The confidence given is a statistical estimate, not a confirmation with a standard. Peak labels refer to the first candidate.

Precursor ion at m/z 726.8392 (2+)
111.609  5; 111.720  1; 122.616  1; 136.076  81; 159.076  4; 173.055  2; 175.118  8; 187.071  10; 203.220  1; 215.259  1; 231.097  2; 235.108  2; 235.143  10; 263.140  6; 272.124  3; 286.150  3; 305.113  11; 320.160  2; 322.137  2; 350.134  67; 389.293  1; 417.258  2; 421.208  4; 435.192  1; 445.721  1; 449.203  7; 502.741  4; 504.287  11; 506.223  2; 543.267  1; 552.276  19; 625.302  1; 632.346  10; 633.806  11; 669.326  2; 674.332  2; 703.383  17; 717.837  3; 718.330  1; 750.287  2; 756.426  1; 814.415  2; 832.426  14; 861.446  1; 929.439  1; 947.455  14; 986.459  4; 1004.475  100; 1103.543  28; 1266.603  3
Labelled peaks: y1 at 175.118; y2 at 417.258; y3 at 504.287; y4 at 632.346; y5 at 703.383; y6 at 832.426; y7 at 947.455; y8 at 1004.475; y8^2 at 502.741; y9 at 1103.543; y9^2 at 552.276; y10 at 1266.603; y10^2 at 633.806; y11^2 at 669.326; b2 at 187.071; b3 at 350.134; b4 at 449.203; b5 at 506.223; b7 at 750.287; y6-H2O at 814.415; y7-H2O at 929.439; y8-H2O at 986.459; y9-H2O^2 at 543.267; a2 at 159.076; a3 at 322.137; a4 at 421.208; prec-H2O^2 at 717.837; prec-NH3^2 at 718.330; int GD at 173.055; int AY at 235.108; int YV-CO at 235.143; int YV at 263.140; int VGD at 272.124; int YVG at 320.160; Y immonium at 136.076
Candidates, best first:
1. DAYVGDEAQSK[GG]R | 99%
Mods: a diglycine remnant of ubiquitin on K11
Chemical formula: C59H93N19O24
Monoisotopic mass: 1451.6641 Da
Error: -0.2 ppm
Order not shown by the fragments: none

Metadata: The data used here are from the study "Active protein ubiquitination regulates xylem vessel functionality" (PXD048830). The sample was prepared from Arabidopsis thaliana. Recorded for this sample: material: seedling; treatment: dexamethasone (DEX); dose: 10 uM; time: 6 h; medium: Murashige and Skoog medium; extract: ubiquitin remnant (K-ε-GG) peptide immunoprecipitation. Enzyme used for proteolysis: trypsin. The spectra come from Q Exactive Plus, and fragmentation was by HCD.